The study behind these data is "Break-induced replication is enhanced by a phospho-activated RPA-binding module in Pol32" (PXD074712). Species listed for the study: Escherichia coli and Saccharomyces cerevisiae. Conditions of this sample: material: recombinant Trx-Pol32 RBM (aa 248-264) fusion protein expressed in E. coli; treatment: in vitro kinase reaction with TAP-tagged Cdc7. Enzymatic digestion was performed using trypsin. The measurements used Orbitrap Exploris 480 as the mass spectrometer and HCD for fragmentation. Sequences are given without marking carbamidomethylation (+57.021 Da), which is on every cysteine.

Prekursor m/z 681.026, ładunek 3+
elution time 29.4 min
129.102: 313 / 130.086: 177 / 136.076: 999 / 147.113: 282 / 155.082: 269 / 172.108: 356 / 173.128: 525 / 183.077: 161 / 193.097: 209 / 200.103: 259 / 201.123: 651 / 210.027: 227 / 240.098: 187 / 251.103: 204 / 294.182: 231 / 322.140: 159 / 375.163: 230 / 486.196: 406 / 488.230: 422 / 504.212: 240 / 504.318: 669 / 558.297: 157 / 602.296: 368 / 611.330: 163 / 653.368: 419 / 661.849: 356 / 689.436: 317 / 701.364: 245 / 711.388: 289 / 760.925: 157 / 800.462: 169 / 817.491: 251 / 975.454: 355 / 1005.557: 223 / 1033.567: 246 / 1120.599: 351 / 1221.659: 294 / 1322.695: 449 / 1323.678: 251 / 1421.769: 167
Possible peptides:
1. QAGYTVVTTSSEQGKPLFK - firm, 99%
Mods: none
Molecular formula: C91H145N23O30
Calculated mass: 2040.0528 Da
Protein match: Uncharacterized tRNA/rRNA methyltransferase YfiF (yfiF, P0AGJ6)
Protein positions: 267-285
Neutral mass: 2040.056 Da
Order not shown by the fragments: Q1-A2, G3-T5, S11-E12, G14-K15, P16-L17
Peak annotations:
129.102: 313 y1-H2O / 130.086: 177 y1-NH3 / 136.076: 999 Y immonium / 147.113: 282 y1 / 155.082: 269 ? / 172.108: 356 a2 / 173.128: 525 int. TV-CO / 183.077: 161 b2-NH3 / 193.097: 209 ? / 200.103: 259 b2 / 201.123: 651 int. TV / 210.027: 227 ? / 240.098: 187 b3-NH3 / 251.103: 204 ? / 294.182: 231 y2 / 322.140: 159 int. GYT / 375.163: 230 ? / 486.196: 406 ? / 488.230: 422 ? / 504.212: 240 b5-NH3 / 504.318: 669 y4 / 558.297: 157 ? / 602.296: 368 b6-H2O / 611.330: 163 y11 2+ / 653.368: 419 ? / 661.849: 356 y12 2+ / 689.436: 317 y6 / 701.364: 245 b7-H2O / 711.388: 289 y13 2+ / 760.925: 157 y14 2+ / 800.462: 169 y7-NH3 / 817.491: 251 y7 / 975.454: 355 ? / 1005.557: 223 ? / 1033.567: 246 y9 / 1120.599: 351 y10 / 1221.659: 294 y11 / 1322.695: 449 y12 / 1323.678: 251 ? / 1421.769: 167 y13